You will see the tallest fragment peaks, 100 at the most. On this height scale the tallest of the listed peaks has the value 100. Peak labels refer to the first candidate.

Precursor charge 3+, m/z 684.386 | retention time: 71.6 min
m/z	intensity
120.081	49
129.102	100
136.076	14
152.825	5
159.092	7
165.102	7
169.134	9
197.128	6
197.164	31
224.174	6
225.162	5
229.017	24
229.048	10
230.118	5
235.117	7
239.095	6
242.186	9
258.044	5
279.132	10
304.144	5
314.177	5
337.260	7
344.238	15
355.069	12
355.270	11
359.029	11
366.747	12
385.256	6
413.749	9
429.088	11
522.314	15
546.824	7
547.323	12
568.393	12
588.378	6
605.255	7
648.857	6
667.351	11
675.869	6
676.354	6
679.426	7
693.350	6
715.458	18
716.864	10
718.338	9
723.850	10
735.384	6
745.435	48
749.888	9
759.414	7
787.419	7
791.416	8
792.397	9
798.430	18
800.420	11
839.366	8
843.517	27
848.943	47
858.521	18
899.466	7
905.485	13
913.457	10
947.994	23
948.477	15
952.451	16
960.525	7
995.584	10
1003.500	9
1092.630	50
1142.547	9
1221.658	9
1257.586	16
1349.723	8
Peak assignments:
y6 745.44
y7 +L 858.52
y8 +H 995.58
y9 +P 1092.63
y9 2+ 546.82
y10 +E 1221.66
y11 +Q 1349.72
y13 2+ +SY 800.42
y14 2+ +P 848.94
y15 2+ +L 905.49
b2 +KI 242.19
b3 +L 355.27
y13-H2O 2+ 791.42
b2-H2O 224.17
b2-NH3 225.16
b3-H2O 337.26
b3-H2O 2+ 169.13
int(PSYQE) 605.26
immonium F 120.08
immonium Y 136.08
Candidate sequences:
#1 KILPSYQEPHLPRQVFV (99%)
Mods: none
Elemental formula: C97H151N25O24
Theoretical neutral mass: 2050.1364 Da
Cleavages seen: 9 of 16
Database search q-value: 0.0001
From protein: MAGUK p55 subfamily member 2 (MPP2, Q14168)
Protein positions: 238-254
Organism: Homo sapiens
Residues whose order the peaks leave open: K1-I2, S5-Y6, P12-V17
Another precursor seems to contribute: KRALVFQPVAELKDQTDFEHRIP (4+), giving y3 385.26, y4 522.31, b5 568.39, b6 715.46, y6 798.43, b7 843.52, y7 913.46, y10 1257.59

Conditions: Source organism: Homo sapiens. Sample conditions: material: frontal cortex; clinical group: Alzheimer's disease. Proteins were proteolysed with Lys-N. MS2 spectra: HCD, acquired on Orbitrap Eclipse.